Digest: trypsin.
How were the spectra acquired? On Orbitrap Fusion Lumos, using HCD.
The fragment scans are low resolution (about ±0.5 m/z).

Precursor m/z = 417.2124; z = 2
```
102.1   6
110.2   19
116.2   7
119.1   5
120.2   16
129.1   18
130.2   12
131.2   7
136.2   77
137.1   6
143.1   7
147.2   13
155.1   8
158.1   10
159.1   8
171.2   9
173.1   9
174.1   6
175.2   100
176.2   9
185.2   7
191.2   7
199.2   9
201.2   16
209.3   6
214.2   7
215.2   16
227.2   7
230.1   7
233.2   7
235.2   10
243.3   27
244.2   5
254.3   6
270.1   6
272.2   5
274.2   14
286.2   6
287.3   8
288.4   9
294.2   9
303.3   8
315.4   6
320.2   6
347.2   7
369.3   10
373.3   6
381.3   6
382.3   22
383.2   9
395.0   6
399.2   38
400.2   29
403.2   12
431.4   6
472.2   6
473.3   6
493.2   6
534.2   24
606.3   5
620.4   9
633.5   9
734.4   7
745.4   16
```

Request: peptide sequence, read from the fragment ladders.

The precursor appears at m/z 417.2124 with charge 2+; its neutral mass is 832.410 Da.

y series, read from the C-terminus, starting from water plus a proton (19.018):
y1 175.2: +156.2 = R
y2 274.2: +99.0 = V
y3 403.2: +129.0 = E
y4 534.2: +131.0 = M
y5 633.5: +99.3 = V
How far from the last y ion to MH+? 199.9 = a gap (could be A + E, or L/I + S, or T + V, in either order)

From these steps alone: (199.9 Da)VMEVR.

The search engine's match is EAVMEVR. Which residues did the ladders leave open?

EA accounts for the 199.9 gap (calc. 200.080).
Peptide mass: 832.411 Da (calculated).

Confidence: 95%
Fragment annotation:
  175.2 y1
  534.2 y4
  201.2 b2
  274.2 y2
  403.2 y3
  158.1 y1-17
  633.5 y5
  173.1 a2
  102.1 a1
  272.2 a3